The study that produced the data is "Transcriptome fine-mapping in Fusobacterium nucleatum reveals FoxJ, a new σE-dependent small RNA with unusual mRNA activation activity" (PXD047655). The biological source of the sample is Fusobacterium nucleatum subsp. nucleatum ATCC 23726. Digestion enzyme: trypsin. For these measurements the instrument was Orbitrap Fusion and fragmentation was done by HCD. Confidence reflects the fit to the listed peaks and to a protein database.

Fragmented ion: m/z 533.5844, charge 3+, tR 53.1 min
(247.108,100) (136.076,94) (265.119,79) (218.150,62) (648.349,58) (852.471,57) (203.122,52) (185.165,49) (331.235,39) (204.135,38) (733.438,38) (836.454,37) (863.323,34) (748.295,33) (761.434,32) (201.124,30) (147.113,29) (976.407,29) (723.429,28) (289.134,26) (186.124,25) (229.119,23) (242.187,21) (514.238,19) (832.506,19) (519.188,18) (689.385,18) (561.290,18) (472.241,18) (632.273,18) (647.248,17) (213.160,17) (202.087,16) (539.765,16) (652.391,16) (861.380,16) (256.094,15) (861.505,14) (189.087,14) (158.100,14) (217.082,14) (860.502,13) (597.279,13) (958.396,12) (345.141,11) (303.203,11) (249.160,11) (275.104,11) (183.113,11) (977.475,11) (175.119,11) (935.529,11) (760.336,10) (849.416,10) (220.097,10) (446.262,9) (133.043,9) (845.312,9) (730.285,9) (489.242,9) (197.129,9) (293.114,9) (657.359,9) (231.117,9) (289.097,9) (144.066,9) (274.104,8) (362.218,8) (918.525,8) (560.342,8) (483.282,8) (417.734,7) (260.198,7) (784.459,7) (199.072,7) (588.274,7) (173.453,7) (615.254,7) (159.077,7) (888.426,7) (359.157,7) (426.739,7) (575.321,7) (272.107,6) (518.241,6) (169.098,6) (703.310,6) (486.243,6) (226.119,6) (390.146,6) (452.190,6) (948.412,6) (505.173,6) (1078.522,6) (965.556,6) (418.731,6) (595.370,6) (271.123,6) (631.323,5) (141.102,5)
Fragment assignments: 136.076 imm. Y, 265.119 a2, 218.150 y2, 331.235 y3, 201.124 y2-NH3, 519.188 C(+57.02)KN(+0.98)D internal, 689.385 y6, 561.290 y5, 472.241 KN(+0.98)DI internal, 539.765 y10++, 256.094 DTG-H2O internal, 597.279 y11++, 345.141 DTGA internal, 275.104 b2-H2O, 977.475 y9, 849.416 y7, 446.262 y4, 133.043 imm. C(cam), 489.242 y9++, 293.114 b2, 289.097 GAC(+57.02) internal, 274.104 DTG internal, 588.274 y11-H2O++, 359.157 KN(+0.98)D internal, 390.146 TGAC(+57.02) internal, 1078.522 y10
Top hit: EYLDTGAC(+57.02)KN(+0.98)DIKA
Confidence: very high, 99%
Not ruled out: n/a
Modifications: carbamidomethylation on C8 and deamidation on N10
Molecular formula: C67H107N17O26S
Calculated monoisotopic mass: 1597.7294 Da
Explained intensity: 30%
Cleavages seen: 10 of 13
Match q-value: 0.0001
Protein match: 4-phosphoerythronate dehydrogenase (pdxB, D5RE86)
Residues: 325-338
Species: Fusobacterium nucleatum
Observed mass: 1597.731 Da